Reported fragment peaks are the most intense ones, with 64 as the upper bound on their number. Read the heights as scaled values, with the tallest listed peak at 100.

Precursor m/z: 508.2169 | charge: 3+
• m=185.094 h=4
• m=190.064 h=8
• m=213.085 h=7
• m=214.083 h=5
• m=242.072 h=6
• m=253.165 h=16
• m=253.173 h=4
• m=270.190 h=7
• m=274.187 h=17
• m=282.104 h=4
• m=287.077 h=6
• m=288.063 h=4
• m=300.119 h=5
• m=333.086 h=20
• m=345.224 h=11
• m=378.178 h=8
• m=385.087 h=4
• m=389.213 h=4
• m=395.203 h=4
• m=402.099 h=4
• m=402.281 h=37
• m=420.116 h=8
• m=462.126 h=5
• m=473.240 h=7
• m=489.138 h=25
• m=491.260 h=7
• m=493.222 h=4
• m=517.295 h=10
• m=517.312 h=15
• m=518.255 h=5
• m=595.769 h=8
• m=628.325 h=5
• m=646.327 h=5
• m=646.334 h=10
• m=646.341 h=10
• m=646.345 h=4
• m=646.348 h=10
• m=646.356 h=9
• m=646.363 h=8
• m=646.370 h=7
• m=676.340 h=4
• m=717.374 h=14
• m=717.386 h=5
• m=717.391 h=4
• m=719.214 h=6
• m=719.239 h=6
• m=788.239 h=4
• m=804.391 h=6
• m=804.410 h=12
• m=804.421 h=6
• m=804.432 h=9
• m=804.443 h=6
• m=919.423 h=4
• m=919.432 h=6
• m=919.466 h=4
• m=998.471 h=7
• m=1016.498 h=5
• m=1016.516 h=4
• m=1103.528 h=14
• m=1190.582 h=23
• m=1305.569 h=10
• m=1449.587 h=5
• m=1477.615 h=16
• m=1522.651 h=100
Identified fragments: y3 +VRK = 402.281 | y4 +D = 517.312 | y5 +E = 646.348 | y6 +A = 717.391 | y7 +S = 804.421 | y8 +D = 919.432 | y9 +P = 1016.498 | y10 +S = 1103.528 | y11 +S = 1190.582 | y12 +D = 1305.569 | b2 +(cam)-C(cam)D = 333.086 | b3 +S = 420.116 | b6 +SPD = 719.239 | y9-H2O = 998.471 | b4-H2O = 489.138 | b7-H2O = 788.239 | a1 = 190.064 | internal-SPD = 300.119
Sequence: (cam)-C(cam)DSSPDSAEDVRK
Confidence: 0.65
Other possibilities: C(cam)D(cam)SSPDSAEDVRK (0.25)
The fragments leave the site open.
Observed mass: 1521.629 Da

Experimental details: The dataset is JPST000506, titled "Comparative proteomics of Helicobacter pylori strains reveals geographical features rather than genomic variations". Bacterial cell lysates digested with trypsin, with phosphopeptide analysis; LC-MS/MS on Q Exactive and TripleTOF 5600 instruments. The sample: organism: Helicobacter pylori. The protease used was trypsin.